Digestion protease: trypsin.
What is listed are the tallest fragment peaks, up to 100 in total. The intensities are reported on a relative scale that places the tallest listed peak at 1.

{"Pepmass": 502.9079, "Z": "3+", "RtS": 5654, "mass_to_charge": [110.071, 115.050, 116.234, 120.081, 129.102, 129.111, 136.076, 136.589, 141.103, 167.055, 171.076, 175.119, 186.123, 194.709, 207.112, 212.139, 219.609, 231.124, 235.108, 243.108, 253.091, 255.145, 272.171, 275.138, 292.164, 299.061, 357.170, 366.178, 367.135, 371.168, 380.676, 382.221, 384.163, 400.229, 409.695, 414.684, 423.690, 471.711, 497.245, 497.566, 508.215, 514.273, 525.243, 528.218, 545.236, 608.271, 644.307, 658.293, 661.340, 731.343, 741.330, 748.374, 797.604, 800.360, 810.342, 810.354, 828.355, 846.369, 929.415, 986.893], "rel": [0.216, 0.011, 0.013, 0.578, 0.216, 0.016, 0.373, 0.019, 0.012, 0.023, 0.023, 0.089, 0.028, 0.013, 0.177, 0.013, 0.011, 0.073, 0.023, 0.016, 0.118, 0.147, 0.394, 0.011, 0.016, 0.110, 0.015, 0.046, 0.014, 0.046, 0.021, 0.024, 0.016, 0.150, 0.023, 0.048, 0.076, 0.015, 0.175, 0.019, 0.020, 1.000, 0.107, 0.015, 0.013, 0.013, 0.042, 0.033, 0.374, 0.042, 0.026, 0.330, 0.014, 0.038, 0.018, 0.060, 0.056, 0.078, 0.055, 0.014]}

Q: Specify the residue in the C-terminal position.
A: Arginine, symbol R.

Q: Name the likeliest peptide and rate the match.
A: YKHDGGTSFNQPR
Reliability: 95%

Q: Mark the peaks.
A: 514.27: y4, 120.08: imm F, 272.17: y2, 661.34: y5, 136.08: imm Y, 748.37: y6, 110.07: imm H, 207.11: int SF-CO, 497.25: y4-NH3, 400.23: y3, 255.15: y2-NH3, 253.09: int HD, 175.12: y1, 846.37: b8, 423.69: b8++, 828.36: b8-H2O, 414.68: b8-H2O++, 366.18: y6-NH3++, 371.17: b7-H2O++, 731.34: y6-NH3, 644.31: y5-NH3, 658.29: b6, 741.33: b7-H2O, 382.22: y3-H2O, 235.11: int SF, 136.59: y2++, 292.16: b2, 243.11: int NQ, 367.14: int HDGG, 545.24: b10-H2O++, 608.27: y11++, 115.05: int GG, 275.14: b2-NH3

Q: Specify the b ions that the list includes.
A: b2, b6 and b8.